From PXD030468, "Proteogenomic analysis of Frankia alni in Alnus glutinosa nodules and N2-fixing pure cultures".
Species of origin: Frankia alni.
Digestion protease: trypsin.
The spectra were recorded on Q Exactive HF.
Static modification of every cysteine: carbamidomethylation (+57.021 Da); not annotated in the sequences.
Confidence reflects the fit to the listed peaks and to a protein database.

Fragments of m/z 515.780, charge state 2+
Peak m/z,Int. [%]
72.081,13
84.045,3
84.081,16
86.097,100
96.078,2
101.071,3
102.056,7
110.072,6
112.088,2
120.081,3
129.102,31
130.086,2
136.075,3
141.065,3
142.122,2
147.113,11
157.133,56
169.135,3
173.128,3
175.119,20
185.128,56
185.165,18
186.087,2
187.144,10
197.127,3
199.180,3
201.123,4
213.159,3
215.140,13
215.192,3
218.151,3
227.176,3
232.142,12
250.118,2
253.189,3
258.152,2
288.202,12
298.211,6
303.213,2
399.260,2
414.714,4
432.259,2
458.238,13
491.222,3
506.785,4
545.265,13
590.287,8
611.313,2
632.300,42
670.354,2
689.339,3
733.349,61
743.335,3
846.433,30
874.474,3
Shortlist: {"ALLTSSPEGR": 0.99}
Chemical formula: C43H75N13O16 | Explained intensity: 71% | Bonds covered: 7 of 9 | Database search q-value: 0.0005 | From protein: Methyltransferase (FRAAL4035, Q0RIJ1) | Location: 132-141
Peak annotations:
84.045 immonium E-H2O
86.097 immonium L/I
102.056 immonium E
112.088 immonium R-NH3
157.133 a2
175.119 y1
185.128 b2
187.144 int LT-CO
197.127 int LT-H2O
199.180 int LL-CO
215.140 int LT
227.176 int LL
232.142 y2
298.211 b3
399.260 b4
414.714 y8-H2O++
458.238 y4
545.265 y5
632.300 y6
733.349 y7
846.433 y8